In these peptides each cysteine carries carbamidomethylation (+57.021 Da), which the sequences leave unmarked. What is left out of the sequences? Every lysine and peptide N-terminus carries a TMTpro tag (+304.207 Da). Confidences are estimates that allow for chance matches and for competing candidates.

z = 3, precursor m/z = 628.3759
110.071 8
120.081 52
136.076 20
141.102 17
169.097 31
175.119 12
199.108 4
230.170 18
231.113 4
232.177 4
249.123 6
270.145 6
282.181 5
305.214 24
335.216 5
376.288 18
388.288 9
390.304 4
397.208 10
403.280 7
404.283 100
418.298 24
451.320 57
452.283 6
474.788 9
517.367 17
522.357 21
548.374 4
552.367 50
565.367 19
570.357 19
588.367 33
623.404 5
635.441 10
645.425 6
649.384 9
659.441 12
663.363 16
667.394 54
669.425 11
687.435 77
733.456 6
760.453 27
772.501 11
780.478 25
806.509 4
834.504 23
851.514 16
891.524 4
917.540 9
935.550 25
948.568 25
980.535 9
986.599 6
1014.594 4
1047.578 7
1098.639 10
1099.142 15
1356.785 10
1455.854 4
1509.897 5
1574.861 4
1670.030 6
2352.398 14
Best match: VPSVFTPAIDTK
Estimated confidence: confident
Modifications: only the fixed ones
Calculated monoisotopic mass: 1882.1061 Da
Precursor mass error: -0.1 ppm
Explained intensity: 68%
Backbone bonds with an ion: 10 of 11
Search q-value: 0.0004
Protein match: Cytoplasmic tRNA 2-thiolation protein 2 (Ctu2, Q3U308)
Position in protein: 330-341
Residues the ladder does not order: P2-S3
Peak assignments:
* 404.283 = b1
* 687.435 = b4
* 451.320 = y1
* 667.394 = y3
* 120.081 = Imm-F
* 552.367 = y2
* 588.367 = b3
* 169.097 = internal-PA
* 935.550 = b6
* 780.478 = y4
* 948.568 = y6
* 305.214 = tag ion
* 834.504 = b5
* 570.357 = b3-H2O
* 376.288 = a1
* 141.102 = internal-PA-CO
* 851.514 = y5
* 659.441 = a4
* 669.425 = b4-H2O
* 397.208 = internal-PAID
* 649.384 = y3-H2O
* 474.788 = y6(2+)
* 917.540 = b6-H2O
* 249.123 = internal-FT
* 270.145 = internal-TPA
* 282.181 = internal-PAI
* 1014.594 = b7-H2O
* 199.108 = internal-TP
* 231.113 = internal-FT-H2O
* 806.509 = a5

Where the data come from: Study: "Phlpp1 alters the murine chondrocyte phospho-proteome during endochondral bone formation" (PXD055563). In terms of species, the sample is from Mus musculus. Recorded for this sample: material: chondrocytes; extract: total protein (unenriched); fraction: 04. Digestion protease: trypsin. Measured on Orbitrap Fusion Lumos.